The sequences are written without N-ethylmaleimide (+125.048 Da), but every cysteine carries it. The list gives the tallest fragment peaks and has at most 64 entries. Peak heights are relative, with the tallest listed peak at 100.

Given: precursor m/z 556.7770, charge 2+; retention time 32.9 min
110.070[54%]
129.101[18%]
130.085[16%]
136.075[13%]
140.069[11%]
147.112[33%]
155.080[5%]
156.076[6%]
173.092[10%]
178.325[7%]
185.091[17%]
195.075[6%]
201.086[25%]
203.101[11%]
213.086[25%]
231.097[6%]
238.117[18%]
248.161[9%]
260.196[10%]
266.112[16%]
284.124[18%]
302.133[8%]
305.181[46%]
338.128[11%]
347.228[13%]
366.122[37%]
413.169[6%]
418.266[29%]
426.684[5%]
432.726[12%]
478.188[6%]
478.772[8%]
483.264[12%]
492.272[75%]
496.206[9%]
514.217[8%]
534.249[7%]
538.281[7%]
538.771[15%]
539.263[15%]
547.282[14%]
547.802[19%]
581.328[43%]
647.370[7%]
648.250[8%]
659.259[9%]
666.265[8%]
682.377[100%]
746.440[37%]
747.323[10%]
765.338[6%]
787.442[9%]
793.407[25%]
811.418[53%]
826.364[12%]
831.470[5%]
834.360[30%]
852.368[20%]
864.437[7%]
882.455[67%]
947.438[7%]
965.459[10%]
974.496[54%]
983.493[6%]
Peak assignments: 129.101: y1-H2O, 130.085: y1-NH3, 136.075: Y immonium, 147.112: y1, 155.080: internal-TA-H2O, 173.092: internal-TA, 201.086: internal-AE, 203.101: a2, 213.086: b2-H2O, 231.097: b2, 248.161: y2, 284.124: b3-H2O, 302.133: b3, 305.181: y3, 413.169: b4-H2O, 418.266: y4, 432.726: y8-H2O^2+, 514.217: b5-H2O, 581.328: y5, 682.377: y6, 793.407: y7-H2O, 811.418: y7, 864.437: y8-H2O, 882.455: y8, 983.493: y9
Top hit: ETAETYLGTK (prob. 0.99)
Mods: none; Chemical formula: C48H77N11O19; Calculated monoisotopic mass: 1111.5397 Da; Explained intensity: 49%; Bonds covered: 9 of 9; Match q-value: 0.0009; Measured neutral mass: 1111.539 Da
Further peaks fit a co-eluting peptide: HCVNSVSIK, charge 2, m/z 556.28; its peaks: 260.196: y2, 347.228: y3, 366.122: b2, 647.370: y6, 666.265: b5, 746.440: y7, 765.338: b6, 852.368: b7, 974.496: y8

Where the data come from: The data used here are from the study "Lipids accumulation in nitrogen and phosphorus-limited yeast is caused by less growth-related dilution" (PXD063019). The study covers Yarrowia lipolytica and Rhodotorula toruloides. Sample conditions: strain: IFO0880; material: cells; method: label-free data-dependent acquisition, Orbitrap Fusion Lumos. For digestion, trypsin was used. Precursor fragmentation: HCD.